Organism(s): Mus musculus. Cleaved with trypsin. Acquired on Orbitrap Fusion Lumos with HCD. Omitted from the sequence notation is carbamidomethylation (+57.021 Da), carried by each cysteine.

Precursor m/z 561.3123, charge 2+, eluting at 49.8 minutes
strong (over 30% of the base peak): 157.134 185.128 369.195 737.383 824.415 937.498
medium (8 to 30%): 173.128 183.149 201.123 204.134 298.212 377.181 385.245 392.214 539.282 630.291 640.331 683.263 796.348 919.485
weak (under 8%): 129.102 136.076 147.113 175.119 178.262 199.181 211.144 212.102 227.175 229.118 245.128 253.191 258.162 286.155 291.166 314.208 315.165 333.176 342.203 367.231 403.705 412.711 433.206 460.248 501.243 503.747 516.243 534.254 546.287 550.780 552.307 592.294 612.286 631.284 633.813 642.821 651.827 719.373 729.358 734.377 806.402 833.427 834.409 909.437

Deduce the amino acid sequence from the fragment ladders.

The neutral mass calculated from the precursor m/z 561.3123 and charge 2+ is 1120.610 Da.

y ladder (C-terminus first), start = water + proton (19.018):
y1 147.113: +128.095 = K
y2 204.134: +57.021 = G
y3 291.166: +87.032 = S
y4 392.214: +101.048 = T
y5 539.282: +147.068 = F
y6 640.331: +101.049 = T
y7 737.383: +97.052 = P
y8 824.415: +87.032 = S
y9 937.498: +113.083 = L/I
From the final y ion to the full peptide (MH+): 184.12 = a mass that would fit A + L/I

Beginning at a proton (1.007), read the b ions from the N-terminus:
b2 185.128: +184.121 = a mass that would fit A + L/I
b3 298.212: +113.084 = L/I
b4 385.245: +87.033 = S

The steps fix [184.121 Da]LSPTFTSGK, where a mass stands for residues that they leave open. Mass does not tell L from I, so L stands for either.

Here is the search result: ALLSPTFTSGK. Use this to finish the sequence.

Gap 184.121 -> AL (184.121)
The whole peptide comes to 1120.613 Da, against 1120.610 measured.

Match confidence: very strong, 99%
Explained peaks: 147.113: y1, 204.134: y2, 291.166: y3, 392.214: y4, 539.282: y5, 640.331: y6, 737.383: y7, 369.195: y7^2, 824.415: y8, 412.711: y8^2, 937.498: y9, 185.128: b2, 298.212: b3, 385.245: b4, 129.102: y1-H2O, 719.373: y7-H2O, 806.402: y8-H2O, 403.705: y8-H2O^2, 919.485: y9-H2O, 460.248: y9-H2O^2, 367.231: b4-H2O, 157.134: a2, 552.307: precursor-H2O^2, 173.128: int LS-CO, 199.181: int LL-CO, 201.123: int LS, 227.175: int LL, 314.208: int LLS, 433.206: int SPTF, 534.254: int PTFTS